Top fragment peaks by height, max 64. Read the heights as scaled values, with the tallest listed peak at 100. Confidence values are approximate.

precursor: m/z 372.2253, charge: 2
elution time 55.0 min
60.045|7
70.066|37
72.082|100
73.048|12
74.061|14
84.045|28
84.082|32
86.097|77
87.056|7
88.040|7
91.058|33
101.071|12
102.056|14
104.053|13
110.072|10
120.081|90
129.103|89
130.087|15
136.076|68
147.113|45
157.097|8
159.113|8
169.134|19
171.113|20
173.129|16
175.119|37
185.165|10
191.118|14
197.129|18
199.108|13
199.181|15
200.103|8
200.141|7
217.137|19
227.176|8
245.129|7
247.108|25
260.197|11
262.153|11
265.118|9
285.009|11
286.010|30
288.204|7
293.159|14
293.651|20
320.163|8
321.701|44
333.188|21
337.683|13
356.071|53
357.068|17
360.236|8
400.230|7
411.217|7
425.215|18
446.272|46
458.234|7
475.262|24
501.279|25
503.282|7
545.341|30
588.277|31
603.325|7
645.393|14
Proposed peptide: TPVLASR
Chance of being right: 99%
Modified residues: none; Monoisotopic mass: 742.4337 Da; Precursor error: +3.1 ppm; Intensity explained: 31%; Cleavages seen: 6 of 6; Protein: ATP-dependent RNA helicase MSS116, mitochondrial (MSS116, P15424); Location: 11-17; Neutral mass: 742.436 Da
Peaks accounted for:
175.12  y1
262.15  y2
333.19  y3
446.27  y4
545.34  y5
321.70  y6(2+)
199.11  b2
74.06  a1
171.11  a2
60.05  immonium S
70.07  immonium P
72.08  immonium V
86.10  immonium L/I

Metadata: Source organism: Saccharomyces cerevisiae. The sample: treatment: anti-FLAG pull-down (bait Xrn1-FLAG); extract: SDS-PAGE in-gel tryptic digest. Protease: trypsin. Instrument and fragmentation method: Q Exactive, HCD.